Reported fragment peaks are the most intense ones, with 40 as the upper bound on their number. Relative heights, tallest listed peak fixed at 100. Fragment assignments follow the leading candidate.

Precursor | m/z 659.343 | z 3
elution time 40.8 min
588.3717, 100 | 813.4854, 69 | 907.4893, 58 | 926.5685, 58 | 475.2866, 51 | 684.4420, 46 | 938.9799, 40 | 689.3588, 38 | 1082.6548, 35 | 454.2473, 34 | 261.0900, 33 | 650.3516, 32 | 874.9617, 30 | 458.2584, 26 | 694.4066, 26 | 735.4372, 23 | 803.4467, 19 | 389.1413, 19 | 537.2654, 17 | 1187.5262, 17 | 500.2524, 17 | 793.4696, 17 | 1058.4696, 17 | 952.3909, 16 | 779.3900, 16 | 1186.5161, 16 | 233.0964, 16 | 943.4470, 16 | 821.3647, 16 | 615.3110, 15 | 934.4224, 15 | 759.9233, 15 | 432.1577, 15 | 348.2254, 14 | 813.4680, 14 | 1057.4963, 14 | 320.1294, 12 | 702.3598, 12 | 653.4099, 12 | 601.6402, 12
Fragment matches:
813.4854 → y7
926.5685 → y8
684.4420 → y6
938.9799 → y17++
1082.6548 → y10
694.4066 → y13++
759.9233 → y14++
432.1577 → NDMA internal
Suggested sequence: VENDMAAYGVIEPVNVKK
Certainty: probable
Modified residues: none
Explained intensity: 28%
Bond coverage: 7 of 17
Neutral mass: 1975.007 Da
Order not fixed by the main ion series: E2-D4, A6-Y8, G9-V10, P13-K18

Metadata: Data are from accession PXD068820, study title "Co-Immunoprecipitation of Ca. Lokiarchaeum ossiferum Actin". Origin (species): Candidatus Lokiarchaeum ossiferum. Experimental condition: material: formaldehyde-crosslinked cell lysate; treatment: IgG beads (control); extract: immunoprecipitation, on-bead digest. The protein sample was treated with trypsin for digestion. Acquired on timsTOF HT.